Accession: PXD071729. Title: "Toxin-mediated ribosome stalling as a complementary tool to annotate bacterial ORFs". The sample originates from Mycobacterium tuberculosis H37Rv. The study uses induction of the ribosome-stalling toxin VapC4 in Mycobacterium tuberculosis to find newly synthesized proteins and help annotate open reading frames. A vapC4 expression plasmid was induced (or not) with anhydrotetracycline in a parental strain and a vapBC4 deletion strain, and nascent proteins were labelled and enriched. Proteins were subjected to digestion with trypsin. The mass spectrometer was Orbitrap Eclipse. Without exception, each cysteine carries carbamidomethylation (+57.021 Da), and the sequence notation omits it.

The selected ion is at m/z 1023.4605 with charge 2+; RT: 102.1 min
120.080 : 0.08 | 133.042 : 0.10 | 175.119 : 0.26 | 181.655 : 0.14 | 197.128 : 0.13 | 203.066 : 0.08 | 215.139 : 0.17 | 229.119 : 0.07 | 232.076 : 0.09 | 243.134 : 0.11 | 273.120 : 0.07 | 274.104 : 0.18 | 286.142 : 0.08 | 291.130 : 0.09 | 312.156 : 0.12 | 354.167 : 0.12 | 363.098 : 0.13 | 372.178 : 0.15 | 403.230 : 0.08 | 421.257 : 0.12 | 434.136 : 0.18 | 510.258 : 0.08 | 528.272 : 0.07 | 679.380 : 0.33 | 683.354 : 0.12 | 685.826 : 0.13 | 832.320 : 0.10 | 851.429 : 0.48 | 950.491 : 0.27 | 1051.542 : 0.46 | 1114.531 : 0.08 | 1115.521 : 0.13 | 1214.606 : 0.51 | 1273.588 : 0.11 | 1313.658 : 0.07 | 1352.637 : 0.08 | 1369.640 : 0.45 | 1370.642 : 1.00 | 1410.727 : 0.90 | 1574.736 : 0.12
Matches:
1. SDACSDPVYTVGDYLLDR	99%
PTMs: only the fixed ones
Calculated mass: 2044.9048 Da
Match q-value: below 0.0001
Organism: Mycobacterium tuberculosis
Observed mass: 2044.906 Da
Order taken from the database: S1-D2, S5-D6, G12-D13, Y14-L15, L16-D17
Peak assignments: 133.04 = imm(C(cam)); 175.12 = y1; 197.13 = PV internal; 203.07 = b2; 229.12 = LD internal; 232.08 = AC internal; 273.12 = y2-NH3; 274.10 = b3; 312.16 = DPV internal; 363.10 = CSD internal; 403.23 = y3; 434.14 = b4; 679.38 = y5; 832.32 = b8; 851.43 = y7; 950.49 = y8; 1051.54 = y9; 1214.61 = y10; 1313.66 = y11; 1410.73 = y12
Likely also present: EIEVGFPSASQTDFDFVR, charge 2, m/z 1022.49; its peaks: 243.13 = b2; 372.18 = b3; 421.26 = y3; 683.35 = y5; 1369.64 = y12